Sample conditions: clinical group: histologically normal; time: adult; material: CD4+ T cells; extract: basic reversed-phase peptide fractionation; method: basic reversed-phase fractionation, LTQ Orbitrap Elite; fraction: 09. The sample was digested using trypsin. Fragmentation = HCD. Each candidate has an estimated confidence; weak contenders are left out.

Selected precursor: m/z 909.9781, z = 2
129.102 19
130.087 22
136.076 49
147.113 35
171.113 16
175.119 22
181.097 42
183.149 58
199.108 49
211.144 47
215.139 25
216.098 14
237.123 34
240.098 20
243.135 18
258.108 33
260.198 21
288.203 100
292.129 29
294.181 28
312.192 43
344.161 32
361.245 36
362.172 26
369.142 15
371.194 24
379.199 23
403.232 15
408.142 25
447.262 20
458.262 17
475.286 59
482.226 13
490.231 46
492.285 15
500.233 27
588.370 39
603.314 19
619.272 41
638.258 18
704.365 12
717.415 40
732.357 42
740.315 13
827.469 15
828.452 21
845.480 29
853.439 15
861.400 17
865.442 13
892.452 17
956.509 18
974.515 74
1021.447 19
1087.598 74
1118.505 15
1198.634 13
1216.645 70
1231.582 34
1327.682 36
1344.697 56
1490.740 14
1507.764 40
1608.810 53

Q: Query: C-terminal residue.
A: K, lysine.

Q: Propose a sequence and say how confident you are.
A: {"LPTYQELEQEINTLK": "99%"}

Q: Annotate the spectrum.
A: [(129.102, "y1-H2O"), (130.087, "y1-NH3"), (136.076, "imm(Y)"), (147.113, "y1"), (171.113, "PT-CO internal"), (181.097, "PT-H2O internal"), (183.149, "a2"), (199.108, "PT internal"), (211.144, "b2"), (215.139, "TL internal"), (216.098, "NT internal"), (240.098, "QE-H2O internal"), (243.135, "EL internal"), (258.108, "QE internal"), (260.198, "y2"), (292.129, "YQ internal"), (294.181, "b3-H2O"), (312.192, "b3"), (344.161, "PTY-H2O internal"), (361.245, "y3"), (362.172, "PTY internal"), (371.194, "QEL internal"), (458.262, "y4-NH3"), (475.286, "y4"), (490.231, "PTYQ internal"), (500.233, "QELE internal"), (588.370, "y5"), (603.314, "b5"), (619.272, "PTYQE internal"), (704.365, "a6"), (717.415, "y6"), (732.357, "b6"), (827.469, "y7-H2O"), (828.452, "y7-NH3"), (845.480, "y7"), (853.439, "y14^2"), (956.509, "y8-H2O"), (974.515, "y8"), (1087.598, "y9"), (1198.634, "y10-H2O"), (1216.645, "y10"), (1231.582, "b10"), (1327.682, "y11-NH3"), (1344.697, "y11"), (1490.740, "y12-NH3"), (1507.764, "y12"), (1608.810, "y13")]

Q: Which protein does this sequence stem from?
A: RAS guanyl-releasing protein 1 (RASGRP1, O95267), residues 745 to 759.

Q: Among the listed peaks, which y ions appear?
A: y1, y2, y3, y4, y5, y6, y7, y8, y9, y10, y11, y12, y13 and y14.

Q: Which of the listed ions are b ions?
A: b2, b3, b5, b6 and b10.

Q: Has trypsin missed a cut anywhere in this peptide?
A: Zero missed sites.